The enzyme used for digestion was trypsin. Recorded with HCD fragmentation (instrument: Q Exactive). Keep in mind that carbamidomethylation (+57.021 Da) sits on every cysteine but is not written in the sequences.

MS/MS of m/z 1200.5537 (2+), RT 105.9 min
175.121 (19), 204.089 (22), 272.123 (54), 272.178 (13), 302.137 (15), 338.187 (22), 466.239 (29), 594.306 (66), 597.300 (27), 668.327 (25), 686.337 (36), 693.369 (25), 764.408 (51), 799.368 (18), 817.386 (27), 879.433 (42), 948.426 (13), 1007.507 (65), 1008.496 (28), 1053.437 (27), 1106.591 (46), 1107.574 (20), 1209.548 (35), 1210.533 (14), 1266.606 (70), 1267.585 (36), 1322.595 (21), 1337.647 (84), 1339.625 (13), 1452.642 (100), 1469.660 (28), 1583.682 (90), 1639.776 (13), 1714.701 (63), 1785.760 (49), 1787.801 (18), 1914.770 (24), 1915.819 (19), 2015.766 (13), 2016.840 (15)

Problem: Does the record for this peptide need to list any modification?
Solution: None.

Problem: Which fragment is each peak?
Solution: {"y1": 175.121, "y2": 338.187, "y3": 466.239, "y4": 594.306, "y5": 693.369, "y6": 764.408, "y7": 879.433, "y8": 1007.507, "y10": 1266.606, "y11": 1337.647, "y12": 1452.642, "y13": 1583.682, "y14": 1714.701, "y15": 1785.760, "b3": 272.123, "b7": 686.337, "b8": 817.386, "b9": 948.426, "b7-H2O": 668.327, "b8-H2O": 799.368, "int. TEA": 302.137}

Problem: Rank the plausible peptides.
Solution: DGVLTEAMMDACVQDAVQQYR 99%